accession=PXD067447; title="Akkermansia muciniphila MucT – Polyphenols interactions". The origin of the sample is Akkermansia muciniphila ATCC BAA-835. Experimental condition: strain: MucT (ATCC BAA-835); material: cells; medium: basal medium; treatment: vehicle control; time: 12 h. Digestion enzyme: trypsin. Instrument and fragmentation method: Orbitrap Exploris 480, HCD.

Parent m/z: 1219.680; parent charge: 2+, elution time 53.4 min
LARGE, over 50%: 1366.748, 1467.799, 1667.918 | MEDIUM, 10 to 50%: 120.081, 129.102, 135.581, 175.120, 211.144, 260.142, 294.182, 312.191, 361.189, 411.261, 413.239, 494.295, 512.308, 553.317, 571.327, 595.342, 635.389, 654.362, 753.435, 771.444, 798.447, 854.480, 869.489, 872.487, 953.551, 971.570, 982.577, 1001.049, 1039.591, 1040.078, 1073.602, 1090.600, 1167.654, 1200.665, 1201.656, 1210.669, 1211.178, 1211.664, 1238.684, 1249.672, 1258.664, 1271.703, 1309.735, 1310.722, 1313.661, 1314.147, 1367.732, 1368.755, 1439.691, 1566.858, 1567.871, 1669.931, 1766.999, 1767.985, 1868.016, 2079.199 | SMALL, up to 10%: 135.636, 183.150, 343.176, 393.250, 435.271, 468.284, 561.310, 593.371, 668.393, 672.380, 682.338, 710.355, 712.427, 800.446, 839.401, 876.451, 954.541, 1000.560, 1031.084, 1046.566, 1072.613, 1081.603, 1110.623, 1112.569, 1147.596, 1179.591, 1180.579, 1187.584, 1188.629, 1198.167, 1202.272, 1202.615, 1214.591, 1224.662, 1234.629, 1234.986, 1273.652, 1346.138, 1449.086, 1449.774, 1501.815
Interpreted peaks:
y1: 175.120
y3: 435.271
y5: 635.389
y6: 798.447
y7: 869.489
y8: 982.577
y9: 1110.623
y10: 1167.654
y11: 1238.684
y12: 1309.735
y13: 1366.748
y14: 1467.799
y15: 1566.858
y16: 1667.918
y17: 1766.999
y18: 1868.016
y20++: 1039.591
b2: 260.142
b3: 361.189
b5: 571.327
b6: 672.380
b7: 771.444
b8: 872.487
b9: 971.570
b10: 1072.613
b12: 1200.665
b13: 1271.703
y14-H2O: 1449.774
y20-NH3++: 1031.084
y21-NH3++: 1081.603
b3-H2O: 343.176
b5-H2O: 553.317
b6-H2O: 654.362
b7-H2O: 753.435
b8-H2O: 854.480
b9-H2O: 953.551
b9-NH3: 954.541
b14-H2O: 1310.722
parent-H2O++: 1210.669
parent-NH3++: 1211.178
PI-CO internal: 183.150
PI internal: 211.144
TPI-H2O internal: 294.182
TPI internal: 312.191
PITV internal: 411.261
TPIT internal: 413.239
PITVT internal: 512.308
immonium F: 120.081
y15 13C: 1567.871
Best candidate: MKTPITVTVTGAAGQIAYSLLFR (prob. 0.99)
PTMs: none; Monoisotopic mass: 2437.3403 Da; Intensity explained: 63%; Bond coverage: 18 of 22; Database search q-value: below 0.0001; Protein match: Malate dehydrogenase (mdh, B2UKY5); Residues: 1-23; Protein's organism: Akkermansia muciniphila; Residues whose order the peaks leave open: M1-K2, P4-I5, S19-L20, L21-F22